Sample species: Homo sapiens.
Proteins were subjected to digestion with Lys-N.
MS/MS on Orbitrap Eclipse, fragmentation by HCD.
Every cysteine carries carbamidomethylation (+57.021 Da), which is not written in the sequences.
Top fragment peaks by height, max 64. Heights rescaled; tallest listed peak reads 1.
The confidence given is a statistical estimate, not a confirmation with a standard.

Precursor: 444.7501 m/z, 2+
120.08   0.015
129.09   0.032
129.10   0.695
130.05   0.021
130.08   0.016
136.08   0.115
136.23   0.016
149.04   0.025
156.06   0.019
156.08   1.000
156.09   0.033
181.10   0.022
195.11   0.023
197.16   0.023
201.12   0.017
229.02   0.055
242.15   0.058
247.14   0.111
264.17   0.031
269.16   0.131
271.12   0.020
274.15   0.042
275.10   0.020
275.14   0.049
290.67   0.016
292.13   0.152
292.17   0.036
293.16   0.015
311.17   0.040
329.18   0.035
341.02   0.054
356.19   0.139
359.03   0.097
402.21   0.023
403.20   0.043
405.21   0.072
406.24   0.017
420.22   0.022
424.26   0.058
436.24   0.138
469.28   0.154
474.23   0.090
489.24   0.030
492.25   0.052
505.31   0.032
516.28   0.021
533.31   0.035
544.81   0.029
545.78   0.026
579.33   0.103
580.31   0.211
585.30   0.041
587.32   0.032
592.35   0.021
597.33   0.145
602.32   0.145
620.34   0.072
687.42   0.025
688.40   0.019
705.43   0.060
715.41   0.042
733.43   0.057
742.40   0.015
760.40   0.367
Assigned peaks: 156.08 y(1) +H, 269.16 y(2) +I, 356.19 y(3) +S, 469.28 y(4) +L, 597.33 y(5) +Q, 760.40 y(6) +Y, 292.17 b(2) +KY, 420.22 b(3) +Q, 533.31 b(4) +L, 620.34 b(5) +S, 733.43 b(6) +I, 579.33 y(5)-H2O, 580.31 y(5)-NH3, 742.40 y(6)-H2O, 274.15 b(2)-H2O, 275.14 b(2)-NH3, 402.21 b(3)-H2O, 403.20 b(3)-NH3, 516.28 b(4)-NH3, 602.32 b(5)-H2O, 715.41 b(6)-H2O, 264.17 a(2), 505.31 a(4), 592.35 a(5), 705.43 a(6), 436.24 prec-NH3(2+), 201.12 int LS, 242.15 int QL, 292.13 int YQ, 311.17 int QLS-H2O, 329.18 int QLS, 405.21 int YQL, 492.25 int YQLS, 136.08 Imm-Y
Possible peptides:
1. KYQLSIH (very strong)
Modifications: none
Mass error: -1.0 ppm
Bond coverage: 6 of 6
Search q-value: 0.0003
Observed mass: 887.486 Da